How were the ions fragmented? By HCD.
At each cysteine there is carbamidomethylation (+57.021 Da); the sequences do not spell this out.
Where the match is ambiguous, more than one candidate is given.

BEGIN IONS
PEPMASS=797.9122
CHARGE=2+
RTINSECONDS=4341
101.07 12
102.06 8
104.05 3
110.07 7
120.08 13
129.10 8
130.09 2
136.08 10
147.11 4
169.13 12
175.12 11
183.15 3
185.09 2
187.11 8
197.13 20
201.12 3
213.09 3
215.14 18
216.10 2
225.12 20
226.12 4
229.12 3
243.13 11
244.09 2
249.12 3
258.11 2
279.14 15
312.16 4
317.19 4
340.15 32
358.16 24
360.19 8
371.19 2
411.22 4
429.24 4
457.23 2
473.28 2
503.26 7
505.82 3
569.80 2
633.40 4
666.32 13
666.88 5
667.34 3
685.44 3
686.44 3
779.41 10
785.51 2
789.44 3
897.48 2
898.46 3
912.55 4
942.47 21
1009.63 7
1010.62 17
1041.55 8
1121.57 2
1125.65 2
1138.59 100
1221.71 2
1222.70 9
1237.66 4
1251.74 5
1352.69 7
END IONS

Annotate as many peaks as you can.
1138.59 is y10, 340.15 is b3-H2O, 358.16 is b3, 942.47 is y8, 225.12 is b2-H2O, 197.13 is internal-VP, 215.14 is a2, 666.32 is y6, 169.13 is internal-VP-CO, 175.12 is y1, 243.13 is b2, 779.41 is y7, 136.08 is immonium Y, 1041.55 is y9, 360.19 is internal-PVY, 102.06 is a1, 503.26 is y5, 1352.69 is y12, 429.24 is a4, 317.19 is y3, 312.16 is internal-DVP, 1237.66 is y11, 411.22 is internal-DVPV, 201.12 is internal-LD-CO, 229.12 is internal-LD, 473.28 is internal-PVYL, 258.11 is internal-GEA, 569.80 is y10++, 1121.57 is y10-NH3, 457.23 is b4

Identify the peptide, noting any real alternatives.
ELDVPVYLYGEAAR
Probability: 99%

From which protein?
Formimidoyltransferase-cyclodeaminase (FTCD, O95954), residues 118 to 131.

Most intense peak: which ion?
m/z 1138.59: y10, the last 10 residues (PVYLYGEAAR), charge 1+.

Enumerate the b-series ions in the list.
b2, b3 and b4.